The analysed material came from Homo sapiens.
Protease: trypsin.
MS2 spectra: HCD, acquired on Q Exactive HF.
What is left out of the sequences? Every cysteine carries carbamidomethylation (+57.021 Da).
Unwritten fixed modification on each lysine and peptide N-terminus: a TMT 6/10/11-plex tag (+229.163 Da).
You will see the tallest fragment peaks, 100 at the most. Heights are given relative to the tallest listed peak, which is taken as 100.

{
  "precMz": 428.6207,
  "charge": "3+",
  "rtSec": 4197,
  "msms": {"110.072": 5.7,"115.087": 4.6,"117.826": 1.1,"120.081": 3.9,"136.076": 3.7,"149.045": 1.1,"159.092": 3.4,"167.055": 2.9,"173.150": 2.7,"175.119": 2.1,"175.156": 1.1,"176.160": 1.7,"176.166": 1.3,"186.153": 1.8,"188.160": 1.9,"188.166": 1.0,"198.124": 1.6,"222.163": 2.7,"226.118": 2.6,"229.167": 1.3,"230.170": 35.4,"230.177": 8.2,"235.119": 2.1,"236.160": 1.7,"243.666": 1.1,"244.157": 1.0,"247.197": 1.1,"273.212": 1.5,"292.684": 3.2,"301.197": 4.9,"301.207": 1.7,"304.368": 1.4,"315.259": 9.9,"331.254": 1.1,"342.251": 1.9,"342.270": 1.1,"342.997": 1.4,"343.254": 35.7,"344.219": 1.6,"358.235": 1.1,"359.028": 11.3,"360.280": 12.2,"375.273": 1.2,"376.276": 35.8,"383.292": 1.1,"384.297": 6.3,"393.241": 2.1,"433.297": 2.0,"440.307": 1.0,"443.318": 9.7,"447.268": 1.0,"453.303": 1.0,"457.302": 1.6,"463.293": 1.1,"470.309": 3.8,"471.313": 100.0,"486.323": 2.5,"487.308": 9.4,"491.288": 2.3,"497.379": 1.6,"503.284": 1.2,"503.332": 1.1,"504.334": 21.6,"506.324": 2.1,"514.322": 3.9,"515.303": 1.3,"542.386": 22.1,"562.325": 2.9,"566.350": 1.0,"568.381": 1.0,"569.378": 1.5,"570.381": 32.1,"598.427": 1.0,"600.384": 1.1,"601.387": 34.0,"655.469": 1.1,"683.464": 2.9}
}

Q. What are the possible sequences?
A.
- LQVLPQK: 99%

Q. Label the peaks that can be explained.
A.
y1: 376.276
y2: 504.334
y3: 601.387
y3(2+): 301.197
b1: 343.254
b2: 471.313
b3: 570.381
b4: 683.464
y2-18: 486.323
y2-17: 487.308
y2-17(2+): 244.157
y3-17(2+): 292.684
b2-18: 453.303
a1: 315.259
a2: 443.318
a3: 542.386
a4: 655.469
PQ-28 internal: 198.124
PQ internal: 226.118
whole tag: 230.170

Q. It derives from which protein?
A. A-kinase anchor protein 9 (AKAP9, Q99996), residues 3526 to 3532.

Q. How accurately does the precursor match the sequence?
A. The theoretical m/z is 428.6199, which gives an error of +1.9 ppm.